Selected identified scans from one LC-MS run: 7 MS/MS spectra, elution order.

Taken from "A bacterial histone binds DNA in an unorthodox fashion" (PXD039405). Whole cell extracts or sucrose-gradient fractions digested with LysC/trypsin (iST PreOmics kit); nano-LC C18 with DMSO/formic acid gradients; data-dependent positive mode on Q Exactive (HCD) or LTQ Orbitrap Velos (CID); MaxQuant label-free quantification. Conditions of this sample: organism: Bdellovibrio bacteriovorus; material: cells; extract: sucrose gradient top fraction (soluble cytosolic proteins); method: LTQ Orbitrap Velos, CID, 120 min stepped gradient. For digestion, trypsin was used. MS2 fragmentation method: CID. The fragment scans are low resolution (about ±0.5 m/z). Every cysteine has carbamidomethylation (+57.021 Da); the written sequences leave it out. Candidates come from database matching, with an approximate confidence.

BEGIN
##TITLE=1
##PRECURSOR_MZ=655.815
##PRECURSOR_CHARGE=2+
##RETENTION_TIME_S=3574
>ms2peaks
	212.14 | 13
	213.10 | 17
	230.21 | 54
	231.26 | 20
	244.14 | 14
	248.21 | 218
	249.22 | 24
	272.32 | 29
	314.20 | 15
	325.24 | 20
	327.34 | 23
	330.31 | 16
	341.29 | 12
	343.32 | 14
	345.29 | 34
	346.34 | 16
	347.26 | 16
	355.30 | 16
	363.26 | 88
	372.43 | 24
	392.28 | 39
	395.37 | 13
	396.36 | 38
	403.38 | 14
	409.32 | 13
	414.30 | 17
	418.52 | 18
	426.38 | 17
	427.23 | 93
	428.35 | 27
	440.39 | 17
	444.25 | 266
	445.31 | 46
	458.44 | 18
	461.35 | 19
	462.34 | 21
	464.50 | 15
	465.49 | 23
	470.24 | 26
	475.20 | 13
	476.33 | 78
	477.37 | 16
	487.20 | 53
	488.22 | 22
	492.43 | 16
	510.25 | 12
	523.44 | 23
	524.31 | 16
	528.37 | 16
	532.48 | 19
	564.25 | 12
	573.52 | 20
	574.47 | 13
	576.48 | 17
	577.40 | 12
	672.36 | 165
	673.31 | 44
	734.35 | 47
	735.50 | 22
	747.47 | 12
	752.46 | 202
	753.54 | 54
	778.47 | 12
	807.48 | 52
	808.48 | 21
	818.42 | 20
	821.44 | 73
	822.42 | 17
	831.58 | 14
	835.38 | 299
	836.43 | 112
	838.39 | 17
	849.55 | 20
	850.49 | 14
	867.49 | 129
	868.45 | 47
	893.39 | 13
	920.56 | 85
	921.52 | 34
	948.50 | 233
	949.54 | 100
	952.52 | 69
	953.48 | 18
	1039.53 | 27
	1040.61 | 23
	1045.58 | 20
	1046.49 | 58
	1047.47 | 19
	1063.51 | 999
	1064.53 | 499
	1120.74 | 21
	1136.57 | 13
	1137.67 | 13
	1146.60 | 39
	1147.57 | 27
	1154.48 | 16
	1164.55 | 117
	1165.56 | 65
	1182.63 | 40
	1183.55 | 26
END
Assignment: RDGDDIYLDTK
P(correct): 99%
Modified residues: none
Formula: C55H87N15O22
Peak assignments:
230.21,y2-H2O
248.21,y2
272.32,b2
345.29,y3-H2O
363.26,y3
427.23,b4-NH3
428.35,b4-NH3 isotope
444.25,b4
445.31,b4 isotope
476.33,y4
477.37,y4 isotope
672.36,b6
673.31,b6 isotope
734.35,y6-H2O
752.46,y6
753.54,y6 isotope
807.48,a7
835.38,b7
836.43,b7 isotope
849.55,y7-H2O
867.49,y7
868.45,y7 isotope
920.56,a8
948.50,b8
949.54,b8 isotope
1039.53,y9
1040.61,y9 isotope
1046.49,b9-NH3
1047.47,b9-NH3 isotope
1063.51,b9
1064.53,b9 isotope
1146.60,b10-H2O
1164.55,b10
1165.56,b10 isotope

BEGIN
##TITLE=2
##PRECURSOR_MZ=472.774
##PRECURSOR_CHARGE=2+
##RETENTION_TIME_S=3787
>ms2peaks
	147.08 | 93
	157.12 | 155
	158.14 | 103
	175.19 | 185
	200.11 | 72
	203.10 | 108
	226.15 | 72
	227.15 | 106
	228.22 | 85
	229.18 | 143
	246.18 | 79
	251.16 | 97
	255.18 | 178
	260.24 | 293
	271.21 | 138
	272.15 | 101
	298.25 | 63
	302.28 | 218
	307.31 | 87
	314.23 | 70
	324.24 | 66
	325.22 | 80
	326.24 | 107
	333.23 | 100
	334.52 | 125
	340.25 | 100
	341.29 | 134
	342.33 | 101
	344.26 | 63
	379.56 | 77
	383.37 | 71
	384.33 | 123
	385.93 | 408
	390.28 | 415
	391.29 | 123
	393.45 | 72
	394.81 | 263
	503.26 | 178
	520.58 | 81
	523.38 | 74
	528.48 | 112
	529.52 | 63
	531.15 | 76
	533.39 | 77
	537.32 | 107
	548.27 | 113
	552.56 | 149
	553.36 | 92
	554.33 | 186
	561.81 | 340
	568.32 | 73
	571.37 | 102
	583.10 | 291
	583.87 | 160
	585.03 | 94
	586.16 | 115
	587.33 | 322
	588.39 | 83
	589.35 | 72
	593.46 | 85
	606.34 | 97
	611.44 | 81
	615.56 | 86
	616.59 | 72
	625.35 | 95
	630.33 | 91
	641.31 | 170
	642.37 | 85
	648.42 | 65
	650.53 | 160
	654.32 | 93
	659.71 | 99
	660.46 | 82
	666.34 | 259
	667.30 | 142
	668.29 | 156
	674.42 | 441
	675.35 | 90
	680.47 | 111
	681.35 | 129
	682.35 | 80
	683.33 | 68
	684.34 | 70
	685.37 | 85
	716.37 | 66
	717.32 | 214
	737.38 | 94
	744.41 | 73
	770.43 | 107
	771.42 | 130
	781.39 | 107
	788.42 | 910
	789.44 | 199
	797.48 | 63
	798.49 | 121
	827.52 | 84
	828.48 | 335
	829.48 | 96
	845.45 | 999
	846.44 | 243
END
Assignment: VGNSDLVLK
P(correct): 99%
Modified residues: none
Formula: C41H73N11O14
Peak assignments:
147.08,y1
157.12,b2
260.24,y2
271.21,b3
341.29,y3-H2O
568.32,b6-H2O
587.33,y5
588.39,y5 isotope
668.29,b7-NH3
674.42,y6
675.35,y6 isotope
685.37,b7
770.43,y7-H2O or a8
771.42,y7-NH3
781.39,b8-NH3
788.42,y7
789.44,y7 isotope
798.49,b8
828.48,y8-NH3
829.48,y8-NH3 isotope
845.45,y8
846.44,y8 isotope

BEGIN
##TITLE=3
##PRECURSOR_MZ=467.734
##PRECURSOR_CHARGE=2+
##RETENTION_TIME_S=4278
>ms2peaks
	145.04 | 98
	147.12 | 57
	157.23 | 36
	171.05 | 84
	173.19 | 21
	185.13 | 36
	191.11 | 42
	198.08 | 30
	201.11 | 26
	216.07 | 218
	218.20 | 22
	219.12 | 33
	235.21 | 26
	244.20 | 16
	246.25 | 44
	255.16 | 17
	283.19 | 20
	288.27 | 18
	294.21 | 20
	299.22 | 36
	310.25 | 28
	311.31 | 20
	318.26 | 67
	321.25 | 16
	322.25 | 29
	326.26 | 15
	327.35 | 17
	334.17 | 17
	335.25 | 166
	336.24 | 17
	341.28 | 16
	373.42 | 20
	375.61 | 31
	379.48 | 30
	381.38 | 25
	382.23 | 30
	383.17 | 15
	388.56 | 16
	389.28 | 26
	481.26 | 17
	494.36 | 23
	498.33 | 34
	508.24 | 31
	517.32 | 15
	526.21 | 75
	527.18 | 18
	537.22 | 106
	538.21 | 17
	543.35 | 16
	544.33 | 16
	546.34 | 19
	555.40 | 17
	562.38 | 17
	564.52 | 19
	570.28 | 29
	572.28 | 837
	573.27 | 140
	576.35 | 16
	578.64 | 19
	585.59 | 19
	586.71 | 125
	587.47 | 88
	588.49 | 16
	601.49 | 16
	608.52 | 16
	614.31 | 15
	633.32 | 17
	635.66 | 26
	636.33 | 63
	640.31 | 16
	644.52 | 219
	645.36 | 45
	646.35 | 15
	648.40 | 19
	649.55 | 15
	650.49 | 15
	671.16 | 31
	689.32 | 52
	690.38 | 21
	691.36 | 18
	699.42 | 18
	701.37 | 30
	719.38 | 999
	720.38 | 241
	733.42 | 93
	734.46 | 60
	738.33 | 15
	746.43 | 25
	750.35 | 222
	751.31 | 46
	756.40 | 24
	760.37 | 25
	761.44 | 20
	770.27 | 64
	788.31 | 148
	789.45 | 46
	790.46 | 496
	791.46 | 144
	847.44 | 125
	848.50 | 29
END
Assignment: SGAFYYVK
P(correct): 90%
Modified residues: none
Formula: C46H63N9O12
Peak assignments:
145.04,b2
147.12,y1
198.08,b3-H2O
216.07,b3
246.25,y2
508.24,b5-H2O
526.21,b5
527.18,b5 isotope
572.28,y4
573.27,y4 isotope
689.32,b6
690.38,b6 isotope
701.37,y5-H2O
719.38,y5
720.38,y5 isotope
760.37,a7
770.27,b7-H2O
788.31,b7
789.45,b7 isotope
790.46,y6
791.46,y6 isotope
847.44,y7
848.50,y7 isotope

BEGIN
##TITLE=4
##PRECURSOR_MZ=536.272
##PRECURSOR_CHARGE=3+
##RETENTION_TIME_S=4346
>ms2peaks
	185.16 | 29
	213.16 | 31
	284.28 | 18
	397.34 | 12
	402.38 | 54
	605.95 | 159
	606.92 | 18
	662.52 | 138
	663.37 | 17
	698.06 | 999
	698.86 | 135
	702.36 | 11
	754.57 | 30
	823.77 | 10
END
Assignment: VIAIEYDPNRTCR
P(correct): 90%
Modified residues: only the fixed ones
Formula: C68H111N21O22S
Peak assignments:
185.16,a2
213.16,b2
284.28,b3
397.34,b4
402.38,y6 2+
605.95,y9 2+
662.52,y10 2+
698.06,y11 2+
754.57,y12 2+

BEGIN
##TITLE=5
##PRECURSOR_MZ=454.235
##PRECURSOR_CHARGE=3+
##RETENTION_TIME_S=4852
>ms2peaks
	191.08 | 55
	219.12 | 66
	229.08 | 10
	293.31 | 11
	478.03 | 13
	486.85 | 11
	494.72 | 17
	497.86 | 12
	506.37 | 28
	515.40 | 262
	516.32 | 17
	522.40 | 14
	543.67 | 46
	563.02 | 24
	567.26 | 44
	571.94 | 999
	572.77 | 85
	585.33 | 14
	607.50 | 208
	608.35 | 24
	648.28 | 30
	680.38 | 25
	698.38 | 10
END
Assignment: FAIGQSGDYFKK
P(correct): 90%
Modified residues: none
Formula: C64H93N15O18
Peak assignments:
191.08,a2
219.12,b2
506.37,y9-H2O 2+
515.40,y9 2+
543.67,b10 2+
563.02,y10-H2O 2+
567.26,y4-H2O
571.94,y10 2+
607.50,y11 2+

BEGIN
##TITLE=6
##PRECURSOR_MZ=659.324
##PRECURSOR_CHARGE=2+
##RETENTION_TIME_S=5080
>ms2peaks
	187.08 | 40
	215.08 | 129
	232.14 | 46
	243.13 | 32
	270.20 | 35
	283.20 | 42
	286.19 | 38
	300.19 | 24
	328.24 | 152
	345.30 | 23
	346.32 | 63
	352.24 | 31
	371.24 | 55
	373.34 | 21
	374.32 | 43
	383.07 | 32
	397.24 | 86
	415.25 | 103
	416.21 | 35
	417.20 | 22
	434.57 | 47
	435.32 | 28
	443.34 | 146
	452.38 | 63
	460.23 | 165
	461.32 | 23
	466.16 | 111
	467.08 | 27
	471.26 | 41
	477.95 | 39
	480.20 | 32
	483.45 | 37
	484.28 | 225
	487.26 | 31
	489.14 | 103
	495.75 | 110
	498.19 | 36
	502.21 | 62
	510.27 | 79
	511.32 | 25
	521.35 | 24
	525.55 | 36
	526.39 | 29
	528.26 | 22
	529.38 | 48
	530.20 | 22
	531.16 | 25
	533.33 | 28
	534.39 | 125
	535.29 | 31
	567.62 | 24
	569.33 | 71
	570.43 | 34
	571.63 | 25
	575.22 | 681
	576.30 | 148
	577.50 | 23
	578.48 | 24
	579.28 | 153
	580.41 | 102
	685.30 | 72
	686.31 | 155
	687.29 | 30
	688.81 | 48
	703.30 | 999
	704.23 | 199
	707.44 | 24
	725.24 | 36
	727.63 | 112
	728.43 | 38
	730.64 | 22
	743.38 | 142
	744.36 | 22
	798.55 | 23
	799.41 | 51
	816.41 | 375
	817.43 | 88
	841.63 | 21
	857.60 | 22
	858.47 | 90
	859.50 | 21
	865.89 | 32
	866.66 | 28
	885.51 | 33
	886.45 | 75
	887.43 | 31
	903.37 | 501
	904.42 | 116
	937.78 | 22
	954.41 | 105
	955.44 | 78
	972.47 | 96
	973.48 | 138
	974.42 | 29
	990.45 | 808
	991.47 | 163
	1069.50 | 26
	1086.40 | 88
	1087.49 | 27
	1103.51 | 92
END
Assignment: DVISSLQDNNGR
P(correct): 99%
Modified residues: none
Formula: C52H88N18O22
Peak assignments:
187.08,a2
215.08,b2
232.14,y2
300.19,a3
328.24,b3
346.32,y3
397.24,b4-H2O
415.25,b4
416.21,b4 isotope
443.34,y8-H2O 2+ or y4-NH3
460.23,y4
461.32,y4 isotope
484.28,b5-H2O
495.75,y9 2+
502.21,b5
575.22,y5
576.30,y5 isotope
685.30,y6-H2O
686.31,y6-NH3
687.29,y6-NH3 isotope
703.30,y6
704.23,y6 isotope
743.38,b7
744.36,b7 isotope
816.41,y7
817.43,y7 isotope
858.47,b8
859.50,b8 isotope
885.51,y8-H2O
903.37,y8
904.42,y8 isotope
954.41,b9-H2O
972.47,b9
973.48,y9-NH3
974.42,y9-NH3 isotope
990.45,y9
991.47,y9 isotope
1069.50,b10-NH3
1086.40,b10
1087.49,b10 isotope
1103.51,y10

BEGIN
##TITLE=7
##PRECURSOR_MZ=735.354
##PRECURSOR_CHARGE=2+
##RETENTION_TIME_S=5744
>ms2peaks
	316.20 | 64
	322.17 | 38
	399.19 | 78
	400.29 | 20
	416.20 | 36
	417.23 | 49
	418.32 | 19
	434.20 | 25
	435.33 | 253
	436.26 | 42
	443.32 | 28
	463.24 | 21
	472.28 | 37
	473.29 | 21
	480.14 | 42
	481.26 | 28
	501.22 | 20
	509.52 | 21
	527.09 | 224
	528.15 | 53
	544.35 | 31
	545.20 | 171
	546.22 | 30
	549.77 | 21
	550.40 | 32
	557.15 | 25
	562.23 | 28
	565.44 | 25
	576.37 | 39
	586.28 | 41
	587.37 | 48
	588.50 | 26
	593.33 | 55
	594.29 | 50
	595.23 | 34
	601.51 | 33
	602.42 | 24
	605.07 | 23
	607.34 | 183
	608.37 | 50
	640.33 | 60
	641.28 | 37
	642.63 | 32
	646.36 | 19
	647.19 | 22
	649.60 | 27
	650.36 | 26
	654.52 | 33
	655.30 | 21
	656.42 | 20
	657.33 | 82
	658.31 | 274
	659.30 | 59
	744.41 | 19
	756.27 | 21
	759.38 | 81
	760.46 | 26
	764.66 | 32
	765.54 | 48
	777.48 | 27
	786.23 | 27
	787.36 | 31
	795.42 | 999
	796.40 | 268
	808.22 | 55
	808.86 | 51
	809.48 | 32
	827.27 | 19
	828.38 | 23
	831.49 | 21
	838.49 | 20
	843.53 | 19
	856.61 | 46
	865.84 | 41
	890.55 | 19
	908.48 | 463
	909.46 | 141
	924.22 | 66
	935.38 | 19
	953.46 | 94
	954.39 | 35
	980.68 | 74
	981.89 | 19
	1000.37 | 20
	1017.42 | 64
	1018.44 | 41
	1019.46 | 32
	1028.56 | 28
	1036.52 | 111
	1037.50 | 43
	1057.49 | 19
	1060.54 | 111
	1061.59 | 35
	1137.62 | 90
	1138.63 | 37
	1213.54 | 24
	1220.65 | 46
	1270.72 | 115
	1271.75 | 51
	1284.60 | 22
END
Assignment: QGM(+15.99)TQISTGDLFR
P(correct): 99%
Modified residues: oxidation on M3
Formula: C61H100N18O22S
Peak assignments:
316.20,b3-NH3
322.17,y2
416.20,b4-H2O
434.20,b4
435.33,y3
436.26,y3 isotope
545.20,b5-NH3
546.22,b5-NH3 isotope
550.40,y4
562.23,b5
607.34,y5
608.37,y5 isotope
657.33,b6-H2O
658.31,b6-NH3
659.30,b6-NH3 isotope
744.41,b7-H2O
777.48,y7-H2O
795.42,y7
796.40,y7 isotope
890.55,y8-H2O
908.48,y8
909.46,y8 isotope
1017.42,b10-H2O
1036.52,y9
1037.50,y9 isotope
1137.62,y10
1138.63,y10 isotope
1284.60,y11